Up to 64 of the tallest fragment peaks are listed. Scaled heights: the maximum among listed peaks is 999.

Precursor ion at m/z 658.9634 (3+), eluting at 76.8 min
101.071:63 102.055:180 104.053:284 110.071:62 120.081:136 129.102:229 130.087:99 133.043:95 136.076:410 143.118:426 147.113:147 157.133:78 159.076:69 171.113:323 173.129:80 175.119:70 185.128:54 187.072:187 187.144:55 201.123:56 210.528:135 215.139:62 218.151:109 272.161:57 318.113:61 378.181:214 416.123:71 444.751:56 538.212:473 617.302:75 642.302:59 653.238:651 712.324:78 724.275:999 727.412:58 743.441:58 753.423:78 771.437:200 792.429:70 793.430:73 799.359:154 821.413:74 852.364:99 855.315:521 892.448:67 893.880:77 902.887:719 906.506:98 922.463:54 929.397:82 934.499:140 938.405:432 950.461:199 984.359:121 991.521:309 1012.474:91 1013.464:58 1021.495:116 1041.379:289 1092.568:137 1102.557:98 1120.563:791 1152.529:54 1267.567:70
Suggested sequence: VATLRETYGEMADC(cam)C(cam)AK - 99%
Share of listed intensity explained: 83%
Protein's organism: Homo sapiens
Precursor neutral mass: 1973.868 Da
Peak assignments: 102.055 imm E | 104.053 imm M | 129.102 y1-H2O | 130.087 y1-NH3 | 133.043 imm C(cam) | 136.076 imm Y | 143.118 a2 | 147.113 y1 | 159.076 internal GE-CO | 171.113 b2 | 187.072 internal GE | 187.144 internal TL-CO | 201.123 y2-NH3 | 215.139 internal TL | 218.151 y2 | 272.161 b3 | 318.113 internal GEM | 378.181 y3 | 538.212 y4 | 617.302 b11-H2O++ | 653.238 y5 | 724.275 y6 | 743.441 a7 | 753.423 b7-H2O | 771.437 b7 | 799.359 b14++ | 852.364 y14++ | 855.315 y7 | 893.880 y15-H2O++ | 902.887 y15++ | 906.506 a8 | 929.397 y16-H2O++ | 934.499 b8 | 938.405 y16++ | 984.359 y8 | 991.521 b9 | 1041.379 y9 | 1092.568 a10 | 1102.557 b10-H2O | 1120.563 b10

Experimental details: The biological source of the sample is Homo sapiens. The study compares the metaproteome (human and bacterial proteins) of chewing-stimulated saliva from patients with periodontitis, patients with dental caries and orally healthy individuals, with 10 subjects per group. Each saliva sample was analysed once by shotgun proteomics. Recorded for this sample: material: stimulated saliva; extract: LysC and trypsin digest; method: nano-LC C18 reversed phase, Q Exactive HF, top12 DDA HCD. Ion dissociation was performed by HCD.